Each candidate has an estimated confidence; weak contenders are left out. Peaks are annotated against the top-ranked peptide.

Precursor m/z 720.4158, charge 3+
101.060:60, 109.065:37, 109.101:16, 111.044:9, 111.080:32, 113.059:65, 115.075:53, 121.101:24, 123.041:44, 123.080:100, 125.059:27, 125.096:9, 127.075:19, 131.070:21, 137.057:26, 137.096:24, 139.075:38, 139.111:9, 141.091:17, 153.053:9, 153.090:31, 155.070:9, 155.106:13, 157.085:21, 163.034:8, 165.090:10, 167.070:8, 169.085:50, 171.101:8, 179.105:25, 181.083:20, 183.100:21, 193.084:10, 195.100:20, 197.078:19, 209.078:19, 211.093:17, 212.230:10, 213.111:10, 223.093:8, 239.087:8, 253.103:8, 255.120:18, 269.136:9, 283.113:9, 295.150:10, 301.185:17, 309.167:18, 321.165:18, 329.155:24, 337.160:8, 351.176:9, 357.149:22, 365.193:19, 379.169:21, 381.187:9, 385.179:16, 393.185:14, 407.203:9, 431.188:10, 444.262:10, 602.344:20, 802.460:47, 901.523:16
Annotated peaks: y7 at 802.46; y8 at 901.52
Proposed peptide: LSSFIGAIAIGDLVKSTLGPK[Lactyl]
Conf.: 0.35

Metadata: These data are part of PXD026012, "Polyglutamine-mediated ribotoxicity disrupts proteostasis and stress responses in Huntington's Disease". Organisms in this study: Homo sapiens and Mus musculus. Sample details: method: HCD, Orbitrap MS/MS peak list (MaxQuant). Digestion: trypsin. Processing: isotope clusters collapsed and converted to charge 1; other peaks left as measured.